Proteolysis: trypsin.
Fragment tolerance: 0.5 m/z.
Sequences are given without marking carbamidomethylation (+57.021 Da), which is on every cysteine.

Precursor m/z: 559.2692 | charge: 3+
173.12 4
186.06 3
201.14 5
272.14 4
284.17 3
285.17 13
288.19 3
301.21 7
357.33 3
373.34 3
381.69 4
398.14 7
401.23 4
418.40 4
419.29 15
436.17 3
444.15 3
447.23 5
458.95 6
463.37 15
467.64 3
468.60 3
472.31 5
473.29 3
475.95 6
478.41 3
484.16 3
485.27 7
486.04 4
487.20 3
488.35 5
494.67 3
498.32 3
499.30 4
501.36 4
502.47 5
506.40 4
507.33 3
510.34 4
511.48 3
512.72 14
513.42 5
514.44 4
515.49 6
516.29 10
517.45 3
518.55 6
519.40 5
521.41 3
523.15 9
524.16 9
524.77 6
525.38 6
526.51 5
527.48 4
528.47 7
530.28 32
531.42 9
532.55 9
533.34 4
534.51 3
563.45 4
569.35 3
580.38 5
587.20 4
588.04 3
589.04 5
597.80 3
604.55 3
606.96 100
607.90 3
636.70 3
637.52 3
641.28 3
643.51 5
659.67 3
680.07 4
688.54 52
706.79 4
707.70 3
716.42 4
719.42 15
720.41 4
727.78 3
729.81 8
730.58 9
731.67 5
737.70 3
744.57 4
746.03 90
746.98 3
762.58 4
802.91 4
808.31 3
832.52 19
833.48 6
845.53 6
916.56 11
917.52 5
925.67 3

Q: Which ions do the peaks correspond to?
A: 186.06 [b2]; 301.21 [b3]; 463.37 [y8++]; 512.72 [y9++]; 523.15 [a5]; 606.96 [y11++]; 688.54 [y12++]; 746.03 [y13++]

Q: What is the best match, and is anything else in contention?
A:
#1 ANDYSTVYSASVKDR, confident

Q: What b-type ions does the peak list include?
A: b2 and b3.

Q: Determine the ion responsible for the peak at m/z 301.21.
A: What appears at m/z 301.21 is b3, namely the first 3 residues (AND), charge 1+.

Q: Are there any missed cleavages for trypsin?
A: No cut occurred after K13, so the count is 1.